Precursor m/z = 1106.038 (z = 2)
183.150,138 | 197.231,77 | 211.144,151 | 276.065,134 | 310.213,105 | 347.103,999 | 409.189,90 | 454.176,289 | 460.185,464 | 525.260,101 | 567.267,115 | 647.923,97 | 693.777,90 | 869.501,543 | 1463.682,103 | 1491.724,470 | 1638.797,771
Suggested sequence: C[+57.0215]DALIFSDEYQPAIQDVVK
Probability correct: 0.90
Monoisotopic mass: 2210.0565 Da; Organism: Trichoplusia ni; Precursor neutral mass: 2210.061 Da; Residues whose order the peaks leave open: C1-D2, S7-Q11, P12-K19
Labelled peaks: 869.501 y8 | 1491.724 y13 | 1638.797 y14 | 276.065 b2 | 347.103 b3 | 460.185 b4

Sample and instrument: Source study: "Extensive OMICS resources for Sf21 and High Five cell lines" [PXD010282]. Species in the dataset: Spodoptera frugiperda and Trichoplusia ni. Sample conditions: strain: High Five; material: cells; extract: tryptic peptides, high pH reversed-phase prefractionated; method: MaxQuant Andromeda peak list, HCD FTMS. Peptides were generated by digestion with trypsin. Where isotope peaks gave a fragment's charge, it was converted to its singly charged m/z.